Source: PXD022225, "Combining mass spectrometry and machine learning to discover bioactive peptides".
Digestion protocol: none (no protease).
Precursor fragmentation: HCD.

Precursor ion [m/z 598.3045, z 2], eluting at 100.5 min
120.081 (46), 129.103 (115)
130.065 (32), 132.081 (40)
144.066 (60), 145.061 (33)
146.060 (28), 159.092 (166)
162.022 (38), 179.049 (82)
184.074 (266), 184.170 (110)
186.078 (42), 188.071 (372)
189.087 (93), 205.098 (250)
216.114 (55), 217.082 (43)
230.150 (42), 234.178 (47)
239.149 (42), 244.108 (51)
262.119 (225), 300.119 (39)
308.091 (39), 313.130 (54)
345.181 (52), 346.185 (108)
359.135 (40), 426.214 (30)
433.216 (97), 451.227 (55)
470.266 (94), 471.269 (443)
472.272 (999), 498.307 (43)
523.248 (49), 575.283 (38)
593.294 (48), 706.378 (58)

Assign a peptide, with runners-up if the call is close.
DTTKFILDGW 0.99

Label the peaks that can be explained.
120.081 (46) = imm(F), 129.103 (115) = ?
130.065 (32) = ?, 132.081 (40) = ?
144.066 (60) = ?, 145.061 (33) = ?
146.060 (28) = ?, 159.092 (166) = imm(W)
162.022 (38) = ?, 179.049 (82) = ?
184.074 (266) = ?, 184.170 (110) = ?
186.078 (42) = ?, 188.071 (372) = ?
189.087 (93) = a2, 205.098 (250) = y1
216.114 (55) = ?, 217.082 (43) = b2
230.150 (42) = ?, 234.178 (47) = ?
239.149 (42) = ?, 244.108 (51) = y2-H2O
262.119 (225) = y2, 300.119 (39) = b3-H2O
308.091 (39) = ?, 313.130 (54) = ?
345.181 (52) = b6-NH3++, 346.185 (108) = ?
359.135 (40) = y3-H2O, 426.214 (30) = ?
433.216 (97) = ?, 451.227 (55) = ?
470.266 (94) = ?, 471.269 (443) = ?
472.272 (999) = ?, 498.307 (43) = ?
523.248 (49) = ?, 575.283 (38) = b5-H2O
593.294 (48) = b5, 706.378 (58) = b6